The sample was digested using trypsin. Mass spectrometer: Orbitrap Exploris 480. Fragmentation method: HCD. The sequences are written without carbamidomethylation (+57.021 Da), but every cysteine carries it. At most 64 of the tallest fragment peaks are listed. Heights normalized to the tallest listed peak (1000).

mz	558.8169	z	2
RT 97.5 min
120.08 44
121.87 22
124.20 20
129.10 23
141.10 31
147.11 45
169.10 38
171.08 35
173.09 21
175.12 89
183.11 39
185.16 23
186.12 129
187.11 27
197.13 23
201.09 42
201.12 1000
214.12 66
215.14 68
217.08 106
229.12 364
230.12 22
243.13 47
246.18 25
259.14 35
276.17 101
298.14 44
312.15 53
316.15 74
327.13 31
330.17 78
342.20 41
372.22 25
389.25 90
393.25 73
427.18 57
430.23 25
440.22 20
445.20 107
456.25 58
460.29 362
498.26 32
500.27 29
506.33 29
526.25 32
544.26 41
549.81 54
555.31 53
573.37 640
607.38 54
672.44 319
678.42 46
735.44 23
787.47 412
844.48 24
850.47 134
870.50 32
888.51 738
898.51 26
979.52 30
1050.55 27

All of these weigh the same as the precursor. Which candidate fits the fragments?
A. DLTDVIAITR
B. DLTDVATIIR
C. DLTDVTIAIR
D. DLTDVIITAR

A - DLTDVIAITR.

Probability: 0.99
Fragment matches: 175.12 y1; 276.17 y2; 389.25 y3; 460.29 y4; 573.37 y5; 672.44 y6; 787.47 y7; 888.51 y8; 229.12 b2; 330.17 b3; 445.20 b4; 544.26 b5; 259.14 y2-NH3; 372.22 y3-NH3; 870.50 y8-H2O; 312.15 b3-H2O; 427.18 b4-H2O; 526.25 b5-H2O; 201.12 a2; 549.81 parent-H2O^2+; 197.13 int LT-H2O; 215.14 int LT; 217.08 int TD; 298.14 int TDV-H2O; 316.15 int TDV